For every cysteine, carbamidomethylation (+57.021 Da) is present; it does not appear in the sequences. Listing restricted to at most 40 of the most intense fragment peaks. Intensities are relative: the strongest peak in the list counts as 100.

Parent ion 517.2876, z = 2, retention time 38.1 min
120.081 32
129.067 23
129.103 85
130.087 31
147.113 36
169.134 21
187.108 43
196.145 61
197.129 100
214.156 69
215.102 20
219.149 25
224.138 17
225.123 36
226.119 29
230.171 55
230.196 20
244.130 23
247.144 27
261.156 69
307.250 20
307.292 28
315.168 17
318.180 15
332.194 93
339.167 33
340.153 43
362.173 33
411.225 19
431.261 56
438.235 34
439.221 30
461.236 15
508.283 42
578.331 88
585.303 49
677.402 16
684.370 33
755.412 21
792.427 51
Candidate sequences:
- QIDVFVANK [99%]
Formula: C47H76N12O14
Calculated mass: 1032.5604 Da
Matched intensity: 75%
Cleavages seen: 7 of 8
Measured neutral mass: 1032.561 Da
Peak labels: 120.081 imm(F), 129.103 y1-18, 130.087 y1-17, 147.113 y1, 187.108 internal-DV-28, 214.156 a2, 215.102 internal-DV, 219.149 internal-VF-28, 224.138 b2-18, 225.123 b2-17, 244.130 y2-17, 247.144 internal-VF, 261.156 y2, 315.168 y3-17, 318.180 internal-FVA, 332.194 y3, 339.167 b3-18, 340.153 b3-17, 362.173 internal-DVF, 431.261 y4, 438.235 b4-18, 439.221 b4-17, 508.283 prec-18(2+), 578.331 y5, 585.303 b5-18, 677.402 y6, 684.370 b6-18, 755.412 b7-18, 792.427 y7

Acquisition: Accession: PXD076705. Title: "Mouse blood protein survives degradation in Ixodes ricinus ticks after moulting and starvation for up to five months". The sample analysed here came from Ixodes ricinus. Sample conditions: material: whole tick protein extract (pooled ticks). The proteins were cleaved with trypsin. Fragmentation by HCD; spectra measured on Q Exactive HF.